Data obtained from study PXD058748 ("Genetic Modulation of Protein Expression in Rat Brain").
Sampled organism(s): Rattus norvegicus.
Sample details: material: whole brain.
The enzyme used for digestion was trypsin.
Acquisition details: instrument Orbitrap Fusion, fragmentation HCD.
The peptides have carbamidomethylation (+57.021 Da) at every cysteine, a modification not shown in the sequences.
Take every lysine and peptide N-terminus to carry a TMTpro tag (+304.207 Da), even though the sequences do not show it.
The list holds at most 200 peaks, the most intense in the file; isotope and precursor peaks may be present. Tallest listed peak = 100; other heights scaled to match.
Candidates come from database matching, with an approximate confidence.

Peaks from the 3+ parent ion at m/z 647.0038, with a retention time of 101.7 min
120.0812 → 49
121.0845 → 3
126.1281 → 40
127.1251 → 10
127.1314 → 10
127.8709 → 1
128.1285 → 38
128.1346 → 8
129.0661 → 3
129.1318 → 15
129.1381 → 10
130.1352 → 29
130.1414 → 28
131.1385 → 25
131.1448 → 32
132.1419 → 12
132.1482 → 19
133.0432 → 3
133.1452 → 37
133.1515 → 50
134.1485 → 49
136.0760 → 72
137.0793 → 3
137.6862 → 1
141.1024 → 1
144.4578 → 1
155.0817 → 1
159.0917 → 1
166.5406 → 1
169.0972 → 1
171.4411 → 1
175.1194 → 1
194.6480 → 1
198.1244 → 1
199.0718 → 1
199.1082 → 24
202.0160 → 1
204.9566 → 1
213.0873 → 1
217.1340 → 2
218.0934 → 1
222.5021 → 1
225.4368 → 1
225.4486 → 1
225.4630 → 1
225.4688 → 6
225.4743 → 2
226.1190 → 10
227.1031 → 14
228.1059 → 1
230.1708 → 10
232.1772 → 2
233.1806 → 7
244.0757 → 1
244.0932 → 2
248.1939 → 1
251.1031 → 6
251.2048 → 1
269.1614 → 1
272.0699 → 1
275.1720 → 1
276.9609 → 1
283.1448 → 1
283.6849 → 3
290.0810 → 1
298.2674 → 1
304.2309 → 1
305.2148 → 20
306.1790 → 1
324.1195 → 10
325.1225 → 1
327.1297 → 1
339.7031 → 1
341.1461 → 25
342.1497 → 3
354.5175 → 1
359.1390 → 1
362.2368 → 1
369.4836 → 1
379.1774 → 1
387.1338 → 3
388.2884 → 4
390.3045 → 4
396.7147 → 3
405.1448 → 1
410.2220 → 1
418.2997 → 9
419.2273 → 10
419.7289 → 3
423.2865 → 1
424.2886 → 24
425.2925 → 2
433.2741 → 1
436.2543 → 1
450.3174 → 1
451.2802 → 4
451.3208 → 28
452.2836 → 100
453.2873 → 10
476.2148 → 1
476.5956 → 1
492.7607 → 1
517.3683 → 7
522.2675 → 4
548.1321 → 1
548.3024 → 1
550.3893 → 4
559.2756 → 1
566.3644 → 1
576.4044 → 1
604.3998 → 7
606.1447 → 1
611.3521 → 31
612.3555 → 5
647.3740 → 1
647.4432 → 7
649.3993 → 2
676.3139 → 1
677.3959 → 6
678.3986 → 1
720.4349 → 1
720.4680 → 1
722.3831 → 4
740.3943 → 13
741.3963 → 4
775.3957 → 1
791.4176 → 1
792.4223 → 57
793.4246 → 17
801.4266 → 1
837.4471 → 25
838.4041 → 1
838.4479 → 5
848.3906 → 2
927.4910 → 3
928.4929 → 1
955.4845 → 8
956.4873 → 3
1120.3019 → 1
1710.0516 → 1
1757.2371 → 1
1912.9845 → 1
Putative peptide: FPQDYFPECK
ID confidence: 99%
Close rivals: n/a
Calculated mass: 1937.9843 Da
Mass error: +2.7 ppm
Cleavages seen: 8 of 9
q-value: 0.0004
Species: Rattus norvegicus
Residues the ladder does not order: P2-Q3
Labelled peaks: Imm-F at 120.0812 | Imm-F isotope at 121.0845 | reporter ion at 126.1281 | reporter ion at 127.1251 | reporter ion at 127.1314 | reporter ion at 128.1285 | reporter ion at 128.1346 | reporter ion at 129.1318 | reporter ion at 129.1381 | reporter ion at 130.1352 | reporter ion at 130.1414 | reporter ion at 131.1385 | reporter ion at 131.1448 | reporter ion at 132.1419 | reporter ion at 132.1482 | Imm-C(cam) at 133.0432 | reporter ion at 133.1452 | reporter ion at 133.1515 | reporter ion at 134.1485 | Imm-Y at 136.0760 | Imm-Y isotope at 137.0793 | int PQ-CO at 198.1244 | int PE-CO at 199.1082 | int PQ at 226.1190 | int PE at 227.1031 | int PE isotope at 228.1059 | int QD at 244.0932 | int EC-H2O at 272.0699 | int EC at 290.0810 | intact tag at 305.2148 | y2++ at 306.1790 | int PQD at 341.1461 | int PQD isotope at 342.1497 | int PEC at 387.1338 | y4-H2O++ at 410.2220 | y4++ at 419.2273 | y4++ isotope at 419.7289 | a1 at 424.2886 | a1 isotope at 425.2925 | y1 at 451.3208 | b1 at 452.2836 | b1 isotope at 453.2873 | y5++ at 492.7607 | y2 at 611.3521 | y2 isotope at 612.3555 | a3 at 649.3993 | b3 at 677.3959 | b3 isotope at 678.3986 | y3-H2O at 722.3831 | y3 at 740.3943 | y3 isotope at 741.3963 | b4-NH3 at 775.3957 | b4 at 792.4223 | b4 isotope at 793.4246 | y4 at 837.4471 | y4 isotope at 838.4479 | a5 at 927.4910 | a5 isotope at 928.4929 | b5 at 955.4845 | b5 isotope at 956.4873